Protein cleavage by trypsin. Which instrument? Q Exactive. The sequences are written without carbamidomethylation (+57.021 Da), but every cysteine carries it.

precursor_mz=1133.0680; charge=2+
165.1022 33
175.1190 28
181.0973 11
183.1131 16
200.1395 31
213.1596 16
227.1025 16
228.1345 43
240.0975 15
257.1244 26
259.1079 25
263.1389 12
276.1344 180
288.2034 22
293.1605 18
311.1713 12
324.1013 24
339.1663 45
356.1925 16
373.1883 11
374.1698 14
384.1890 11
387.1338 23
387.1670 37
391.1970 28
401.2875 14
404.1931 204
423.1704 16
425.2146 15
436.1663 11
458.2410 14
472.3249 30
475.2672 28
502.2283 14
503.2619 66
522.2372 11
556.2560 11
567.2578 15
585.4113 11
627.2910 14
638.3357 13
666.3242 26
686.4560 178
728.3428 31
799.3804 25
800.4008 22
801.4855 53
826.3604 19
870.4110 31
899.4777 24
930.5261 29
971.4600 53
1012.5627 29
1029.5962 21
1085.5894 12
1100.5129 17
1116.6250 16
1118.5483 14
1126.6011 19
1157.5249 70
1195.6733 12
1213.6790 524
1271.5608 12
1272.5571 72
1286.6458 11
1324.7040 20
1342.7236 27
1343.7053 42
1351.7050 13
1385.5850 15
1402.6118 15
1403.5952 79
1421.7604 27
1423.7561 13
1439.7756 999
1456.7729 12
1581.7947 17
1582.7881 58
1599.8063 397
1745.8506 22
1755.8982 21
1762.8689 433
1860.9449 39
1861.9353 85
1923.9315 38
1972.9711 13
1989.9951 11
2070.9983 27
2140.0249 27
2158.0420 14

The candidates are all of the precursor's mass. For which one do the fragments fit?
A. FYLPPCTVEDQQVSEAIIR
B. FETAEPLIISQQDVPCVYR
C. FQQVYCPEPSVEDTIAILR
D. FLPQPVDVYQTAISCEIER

Answer C: FQQVYCPEPSVEDTIAILR.

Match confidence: high, 99%
Fragment ions: 175.1190 = y1 | 200.1395 = QV-CO internal | 227.1025 = PE internal | 228.1345 = QV internal | 257.1244 = QQ internal | 259.1079 = b2-NH3 | 263.1389 = VY internal | 276.1344 = b2 | 288.2034 = y2 | 324.1013 = YC internal | 356.1925 = QQV internal | 387.1338 = CPE internal | 387.1670 = b3-NH3 | 391.1970 = QVY internal | 401.2875 = y3 | 404.1931 = b3 | 423.1704 = VYC internal | 472.3249 = y4 | 475.2672 = a4 | 503.2619 = b4 | 585.4113 = y5 | 666.3242 = b5 | 686.4560 = y6 | 800.4008 = y14²⁺ | 801.4855 = y7 | 826.3604 = b6 | 930.5261 = y8 | 1012.5627 = y9-NH3 | 1029.5962 = y9 | 1116.6250 = y10 | 1195.6733 = y11-H2O | 1213.6790 = y11 | 1324.7040 = y12-H2O | 1342.7236 = y12 | 1421.7604 = y13-H2O | 1439.7756 = y13 | 1581.7947 = y14-H2O | 1582.7881 = y14-NH3 | 1599.8063 = y14 | 1745.8506 = y15-NH3 | 1762.8689 = y15 | 1861.9353 = y16 | 1972.9711 = y17-NH3 | 1989.9951 = y17